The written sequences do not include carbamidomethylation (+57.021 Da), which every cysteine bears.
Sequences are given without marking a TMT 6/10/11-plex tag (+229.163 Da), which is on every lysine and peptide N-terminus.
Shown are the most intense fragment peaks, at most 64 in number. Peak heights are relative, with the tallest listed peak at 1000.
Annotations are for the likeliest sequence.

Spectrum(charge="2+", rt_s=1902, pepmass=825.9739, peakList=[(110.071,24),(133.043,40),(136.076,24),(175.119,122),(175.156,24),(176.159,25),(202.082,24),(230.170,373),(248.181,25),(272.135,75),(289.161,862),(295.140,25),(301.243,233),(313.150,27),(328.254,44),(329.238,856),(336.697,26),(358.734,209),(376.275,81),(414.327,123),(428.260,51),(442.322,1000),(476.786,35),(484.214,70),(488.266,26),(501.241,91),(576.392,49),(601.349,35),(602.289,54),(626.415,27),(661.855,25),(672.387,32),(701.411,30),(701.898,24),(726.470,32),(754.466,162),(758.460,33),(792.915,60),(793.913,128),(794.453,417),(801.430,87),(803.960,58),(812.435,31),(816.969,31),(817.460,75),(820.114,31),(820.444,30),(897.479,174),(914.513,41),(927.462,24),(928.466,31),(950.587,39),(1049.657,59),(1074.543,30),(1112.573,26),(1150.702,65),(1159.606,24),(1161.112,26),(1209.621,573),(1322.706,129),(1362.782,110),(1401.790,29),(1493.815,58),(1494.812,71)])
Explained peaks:
- y1, 175.119
- y2, 289.161
- y4, 501.241
- y5, 602.289
- y8, 897.479
- y10, 1112.573
- y11, 1209.621
- y12, 1322.706
- y12++, 661.855
- b1, 329.238
- b2, 442.322
- b5, 754.466
- b7, 950.587
- b8, 1049.657
- b9, 1150.702
- b11, 1362.782
- y2-NH3, 272.135
- y4-NH3, 484.214
- a1, 301.243
- a2, 414.327
- a5, 726.470
- precursor-H2O++, 816.969
- precursor-NH3++, 817.460
- int(PSQ-H2O), 295.140
- int(PSQ), 313.150
- tag ion, 230.170
Putative IDs:
* VIPSQPVVTPDNR | near certain
Chemical formula: C70[13C]4H124N19[15N]O22
Explained intensity: 72%
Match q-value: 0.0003
From protein: DUF4198 domain-containing protein (DQK91_11590, A0A6P1ZI31)
Protein's organism: Oceanidesulfovibrio marinus
Termini: one end was not made by the enzyme
Order not shown by the fragments: S4-Q5, P6-V7, P10-D11

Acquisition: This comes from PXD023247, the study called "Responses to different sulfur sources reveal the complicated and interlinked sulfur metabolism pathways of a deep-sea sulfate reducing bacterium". Species of origin: Oceanidesulfovibrio marinus. Sample conditions: run type: fraction series; strain: CS1; material: cells. Proteins were subjected to digestion with trypsin. The instrument in this experiment was Q Exactive Plus; ions were fragmented by HCD.